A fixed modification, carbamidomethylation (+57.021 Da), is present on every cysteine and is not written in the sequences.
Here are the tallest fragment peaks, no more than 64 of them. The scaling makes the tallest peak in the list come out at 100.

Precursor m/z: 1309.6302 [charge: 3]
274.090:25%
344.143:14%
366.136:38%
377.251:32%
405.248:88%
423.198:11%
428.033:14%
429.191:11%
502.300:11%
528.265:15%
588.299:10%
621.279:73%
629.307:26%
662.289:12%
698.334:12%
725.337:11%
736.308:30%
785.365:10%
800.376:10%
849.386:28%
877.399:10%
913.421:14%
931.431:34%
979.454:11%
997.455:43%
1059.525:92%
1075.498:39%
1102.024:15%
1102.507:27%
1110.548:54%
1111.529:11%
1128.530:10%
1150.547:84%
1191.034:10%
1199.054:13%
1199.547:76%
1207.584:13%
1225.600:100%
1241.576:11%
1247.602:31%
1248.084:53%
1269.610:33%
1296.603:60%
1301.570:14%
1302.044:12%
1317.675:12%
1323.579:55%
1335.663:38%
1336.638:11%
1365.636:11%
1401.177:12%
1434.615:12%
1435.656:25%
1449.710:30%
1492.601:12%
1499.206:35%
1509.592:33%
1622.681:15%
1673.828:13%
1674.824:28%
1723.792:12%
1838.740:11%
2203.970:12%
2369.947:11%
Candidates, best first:
* ALDEVTSSQPPPLPPPPPPAQETQEPS[Phospho]PILDSEETR (90%)
Modifications: phosphorylation on S27
Molecular formula: C168H265N42O64P
Calculated monoisotopic mass: 3925.8510 Da
Share of listed intensity explained: 65%
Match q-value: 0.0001
Measured neutral mass: 3925.869 Da
Order taken from the database: A1-E4, S7-Q9, P10-L13, P18-E25, P26-S27, P28-I29, S32-R36
Annotated peaks:
y11-H3PO4: 1225.600
y9: 1059.525
internal-PPPL: 405.248
y21-H3PO4^2: 1150.547
y21^2: 1199.547
y5: 621.279
y23^2: 1296.603
y11: 1323.579
y22^2: 1248.084
b13: 1335.663
b9: 931.431
y23-H3PO4^2: 1247.602
y27-H3PO4^2: 1449.710
y6: 736.308
y7: 849.386
y19^2: 1102.507
b6: 629.307
b5: 528.265
y20-H3PO4^2: 1102.024
b9-H2O: 913.421
internal-DEV: 344.143
y22-H3PO4^2: 1199.054
b13-H2O: 1317.675
b7-H2O: 698.334
y19: 2203.970
y26-H3PO4^2: 1401.177
y12-H2O: 1434.615
y11^2: 662.289
internal-PPPLP: 502.300
b4: 429.191
y21-NH3^2: 1191.034
y10-H3PO4: 1128.530
b8-H2O: 785.365

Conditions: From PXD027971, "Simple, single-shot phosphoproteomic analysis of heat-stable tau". Species listed for the study: Macaca mulatta and Rattus norvegicus. Experimental condition: material: dorsolateral prefrontal cortex; time: 28.6 years of age; age group: aged; extract: heat-stable fraction, TiO2 phosphopeptide enrichment. The peptides come from proteins digested with trypsin. MS/MS acquired on Q Exactive.